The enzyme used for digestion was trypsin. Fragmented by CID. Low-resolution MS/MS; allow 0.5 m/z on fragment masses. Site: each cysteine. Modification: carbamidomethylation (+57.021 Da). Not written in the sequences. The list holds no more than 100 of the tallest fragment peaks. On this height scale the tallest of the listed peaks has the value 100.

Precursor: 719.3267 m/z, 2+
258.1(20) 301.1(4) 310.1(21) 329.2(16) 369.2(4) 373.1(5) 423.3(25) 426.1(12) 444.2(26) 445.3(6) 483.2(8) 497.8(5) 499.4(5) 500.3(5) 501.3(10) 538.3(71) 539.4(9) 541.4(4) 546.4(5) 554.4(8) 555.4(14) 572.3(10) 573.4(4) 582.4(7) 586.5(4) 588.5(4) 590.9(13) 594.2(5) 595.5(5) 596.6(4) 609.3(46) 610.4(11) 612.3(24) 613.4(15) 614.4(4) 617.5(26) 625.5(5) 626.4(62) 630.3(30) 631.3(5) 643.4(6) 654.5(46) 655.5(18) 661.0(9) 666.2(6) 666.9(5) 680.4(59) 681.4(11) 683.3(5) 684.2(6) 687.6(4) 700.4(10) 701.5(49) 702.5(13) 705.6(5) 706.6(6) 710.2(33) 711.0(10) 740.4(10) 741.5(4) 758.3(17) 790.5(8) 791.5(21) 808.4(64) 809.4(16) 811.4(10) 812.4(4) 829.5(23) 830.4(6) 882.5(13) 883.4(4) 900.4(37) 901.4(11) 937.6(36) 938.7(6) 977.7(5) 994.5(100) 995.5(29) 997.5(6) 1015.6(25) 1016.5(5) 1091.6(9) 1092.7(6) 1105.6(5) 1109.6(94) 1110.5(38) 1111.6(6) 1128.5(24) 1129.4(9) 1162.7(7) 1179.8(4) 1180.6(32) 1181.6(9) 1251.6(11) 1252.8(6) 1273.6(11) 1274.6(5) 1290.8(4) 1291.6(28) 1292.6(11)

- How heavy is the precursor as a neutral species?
  M = (m/z − 1.00728) × 2 = 1436.639 Da.

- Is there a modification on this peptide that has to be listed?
  Nope.

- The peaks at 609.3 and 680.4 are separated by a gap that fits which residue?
  For a gap of 71.1, the match is alanine (A), with residue mass 71.0.

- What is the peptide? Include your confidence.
  GEAADGEQAADLYK
Estimated confidence: almost certain, 99%

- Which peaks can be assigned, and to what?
  310.1 y2; 423.3 y3; 538.3 y4; 609.3 y5; 680.4 y6; 808.4 y7; 937.6 y8; 994.5 y9; 497.8 y9^2+; 1109.6 y10; 555.4 y10^2+; 1180.6 y11; 590.9 y11^2+; 1251.6 y12; 626.4 y12^2+; 258.1 b3; 329.2 b4; 444.2 b5; 501.3 b6; 630.3 b7; 758.3 b8; 829.5 b9; 900.4 b10; 1015.6 b11; 1128.5 b12; 1291.6 b13; 790.5 y7-H2O; 426.1 b5-H2O; 483.2 b6-H2O; 612.3 b7-H2O; 740.4 b8-H2O; 811.4 b9-H2O; 882.5 b10-H2O; 997.5 b11-H2O; 1273.6 b13-H2O; 710.2 precursor-H2O^2+; 445.3 b5 isotope; 539.4 y4 isotope; 610.4 y5 isotope; 631.3 b7 isotope; 681.4 y6 isotope; 741.5 b8-H2O isotope; 809.4 y7 isotope; 830.4 b9 isotope; 901.4 b10 isotope; 938.7 y8 isotope; 995.5 y9 isotope; 1016.5 b11 isotope; 1110.5 y10 isotope; 1129.4 b12 isotope; 1181.6 y11 isotope; 1252.8 y12 isotope; 1292.6 b13 isotope

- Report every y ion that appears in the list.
  y2, y3, y4, y5, y6, y7, y8, y9, y10, y11 and y12.